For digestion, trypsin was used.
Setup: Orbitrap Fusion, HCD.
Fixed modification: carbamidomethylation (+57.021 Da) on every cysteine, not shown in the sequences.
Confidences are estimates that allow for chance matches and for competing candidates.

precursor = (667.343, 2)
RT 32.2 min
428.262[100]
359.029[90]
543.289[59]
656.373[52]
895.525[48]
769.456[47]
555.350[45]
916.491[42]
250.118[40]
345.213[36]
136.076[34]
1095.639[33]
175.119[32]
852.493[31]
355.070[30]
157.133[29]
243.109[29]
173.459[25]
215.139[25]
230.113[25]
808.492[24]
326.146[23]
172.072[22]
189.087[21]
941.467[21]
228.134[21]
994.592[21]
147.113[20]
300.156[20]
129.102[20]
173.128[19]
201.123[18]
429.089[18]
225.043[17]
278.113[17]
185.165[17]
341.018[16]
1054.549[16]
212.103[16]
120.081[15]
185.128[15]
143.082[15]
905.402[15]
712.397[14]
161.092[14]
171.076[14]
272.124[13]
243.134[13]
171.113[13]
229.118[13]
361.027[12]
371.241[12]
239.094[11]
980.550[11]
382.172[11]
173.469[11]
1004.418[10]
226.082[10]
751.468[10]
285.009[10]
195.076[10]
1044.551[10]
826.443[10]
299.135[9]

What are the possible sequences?
TSTQM[+15.9949]LLDGPVR
Assignment confidence: 0.99
Not ruled out: none

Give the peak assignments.
161.09 [a2]; 171.08 [b2-18]; 175.12 [y1]; 189.09 [b2]; 272.12 [b3-18]; 371.24 [y3]; 428.26 [y4]; 543.29 [y5]; 656.37 [y6]; 769.46 [y7]; 852.49 [y8-64]; 916.49 [y8]; 980.55 [y9-64]; 1044.55 [y9]

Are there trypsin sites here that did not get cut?
Count: 0.

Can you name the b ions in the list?
b2.